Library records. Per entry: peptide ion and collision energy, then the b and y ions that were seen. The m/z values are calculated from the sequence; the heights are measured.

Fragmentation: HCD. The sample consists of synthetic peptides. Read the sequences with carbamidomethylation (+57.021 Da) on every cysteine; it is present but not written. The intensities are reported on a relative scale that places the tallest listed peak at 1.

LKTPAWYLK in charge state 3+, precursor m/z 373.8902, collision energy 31
147.113|0.840[y1] 220.647|0.040[b4^2] 242.186|0.450[b2]
256.166|0.020[b5^2] 260.197|0.970[y2] 305.173|0.020[y4^2]
343.234|0.340[b3] 389.218|0.120[y6^2] 423.260|1.000[y3]
440.287|0.120[b4] 511.324|0.100[b5] 609.340|0.550[y4]
680.377|0.160[y5] 697.403|0.020[b6] 777.429|0.240[y6]
860.466|0.020[b7] 878.477|0.050[y7]

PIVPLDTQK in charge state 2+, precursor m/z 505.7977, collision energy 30
147.113|0.050[y1] 211.144|0.830[b2] 275.171|0.020[y2]
310.213|0.250[b3] 351.195|0.060[y6^2] 376.219|0.070[y3]
400.729|0.030[y7^2] 491.246|0.050[y4] 604.330|0.030[y5]
701.383|1.000[y6] 800.451|0.510[y7] 913.535|0.080[y8]

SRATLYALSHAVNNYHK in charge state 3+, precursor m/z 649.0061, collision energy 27
147.113|1.000[y1] 284.172|0.500[y2] 491.746|0.500[y8^2]
550.796|0.500[b10^2] 586.315|1.000[b11^2] 763.410|1.000[b7]
774.389|1.000[y6] 831.423|0.500[b15^2] 845.426|1.000[y7]
963.526|1.000[b9]

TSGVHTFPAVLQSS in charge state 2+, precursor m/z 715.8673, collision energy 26
106.050|0.050[y1] 193.082|0.170[y2] 321.140|0.260[y3]
414.206|0.010[b8^2] 434.225|0.140[y4] 449.725|0.080[b9^2]
482.236|0.050[b5] 499.259|0.380[b10^2] 533.293|0.020[y5]
555.801|0.250[b11^2] 583.283|0.070[b6] 619.830|0.110[b12^2]
663.346|0.200[b13^2] 701.383|0.080[y7] 730.352|0.260[b7]
827.405|0.010[b8] 898.442|0.310[b9] 997.510|1.000[b10]
1110.594|0.540[b11] 1238.653|0.110[b12]

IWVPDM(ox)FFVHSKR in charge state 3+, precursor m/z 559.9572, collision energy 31
175.119|0.090[y1] 300.171|0.550[b2] 303.214|0.030[y2]
390.246|0.060[y3] 399.239|0.040[b3] 527.305|0.120[y4]
534.276|0.110[y8^2] 591.790|0.090[y9^2] 626.373|0.090[y5]
640.316|1.000[y10^2] 689.850|0.440[y11^2] 773.442|0.080[y6]
782.890|0.040[y12^2] 920.510|0.060[y7] 1182.572|0.020[y9]
1279.625|0.030[y10]

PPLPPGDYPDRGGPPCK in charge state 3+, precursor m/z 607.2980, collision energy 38
147.113|0.220[y1] 195.113|0.280[b2] 307.143|0.110[y2]
308.197|0.270[b3] 386.200|0.060[y7^2] 404.196|0.110[y3]
405.250|0.140[b4] 492.240|0.120[y9^2] 501.249|0.150[y4]
558.270|0.020[y5] 559.324|0.020[b6] 573.772|0.300[y10^2]
615.292|0.060[y6] 631.285|0.040[y11^2] 631.812|0.020[b12^2]
659.796|0.110[y12^2] 660.323|0.800[b13^2] 674.351|0.270[b7]
708.322|0.710[y13^2] 756.849|1.000[y14^2] 771.393|0.130[y7]
813.391|0.010[y15^2] 837.391|0.060[b16^2] 886.420|0.020[y8]
983.473|0.350[y9] 1049.494|0.020[b10] 1146.536|0.170[y10]
1261.563|0.020[y11] 1318.584|0.090[y12] 1415.637|0.160[y13]